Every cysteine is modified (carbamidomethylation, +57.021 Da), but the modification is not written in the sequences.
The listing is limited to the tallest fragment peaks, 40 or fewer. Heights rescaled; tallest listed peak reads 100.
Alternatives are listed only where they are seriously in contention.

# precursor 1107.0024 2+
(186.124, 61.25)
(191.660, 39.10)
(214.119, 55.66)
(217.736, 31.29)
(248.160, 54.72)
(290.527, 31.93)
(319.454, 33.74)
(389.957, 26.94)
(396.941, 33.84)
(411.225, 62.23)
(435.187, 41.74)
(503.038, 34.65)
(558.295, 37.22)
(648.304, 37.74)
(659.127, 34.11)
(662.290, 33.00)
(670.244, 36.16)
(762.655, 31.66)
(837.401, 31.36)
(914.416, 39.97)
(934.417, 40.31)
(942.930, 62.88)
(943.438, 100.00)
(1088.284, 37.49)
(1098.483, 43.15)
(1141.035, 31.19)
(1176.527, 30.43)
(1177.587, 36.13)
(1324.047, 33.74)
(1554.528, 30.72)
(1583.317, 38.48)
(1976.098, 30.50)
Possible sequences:
  NVDPDCAQHYQDVLFYTK, probability 90%
Molecular formula: C98H141N25O32S | Monoisotopic mass: 2211.9895 Da | Intensity explained: 40% | Backbone bonds with an ion: 5 of 17 | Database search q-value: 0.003 | Source protein: IQ motif containing GTPase activating protein 2 (Iqgap2, B9EKK3) | Residues: 485-502 | Stretches of unproven order: N1-V2, P4-L14, T17-K18
Fragment matches: a2 186.124; b2 214.119; y2 248.160; y3 411.225; y4 558.295; y15-NH3++ 934.417; y15++ 942.930; y15++ M+1 943.438; parent-NH3++ 1098.483

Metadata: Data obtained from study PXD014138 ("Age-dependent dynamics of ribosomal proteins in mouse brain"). The sample derives from Mus musculus. Protein cleavage by trypsin. The experiment used Orbitrap Fusion as its mass spectrometer.